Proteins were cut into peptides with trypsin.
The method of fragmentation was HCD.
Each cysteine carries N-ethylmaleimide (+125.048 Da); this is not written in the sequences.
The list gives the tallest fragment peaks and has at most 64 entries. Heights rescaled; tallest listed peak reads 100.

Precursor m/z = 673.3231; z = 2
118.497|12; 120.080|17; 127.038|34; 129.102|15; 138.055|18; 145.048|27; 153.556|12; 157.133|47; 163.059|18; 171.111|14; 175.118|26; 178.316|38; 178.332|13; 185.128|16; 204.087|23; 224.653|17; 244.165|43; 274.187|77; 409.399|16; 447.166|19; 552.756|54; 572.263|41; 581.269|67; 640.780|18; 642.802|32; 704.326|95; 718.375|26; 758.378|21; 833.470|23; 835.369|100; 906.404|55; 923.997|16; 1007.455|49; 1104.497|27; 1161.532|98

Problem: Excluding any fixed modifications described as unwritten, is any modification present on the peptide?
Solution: No, none to report.

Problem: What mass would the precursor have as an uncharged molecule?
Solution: Taking the proton mass 1.00728 off the m/z and then multiplying by 2 gives 1344.632 Da.

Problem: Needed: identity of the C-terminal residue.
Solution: Arginine, symbol R.

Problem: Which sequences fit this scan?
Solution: AIGPTAMGEEDVR, very high, 99%

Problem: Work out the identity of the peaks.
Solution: 157.133 a2 | 175.118 y1 | 185.128 b2 | 274.187 y2 | 552.756 y10²⁺ | 572.263 y11-H2O²⁺ | 581.269 y11²⁺ | 704.326 y6 | 835.369 y7 | 906.404 y8 | 1007.455 y9 | 1104.497 y10 | 1161.532 y11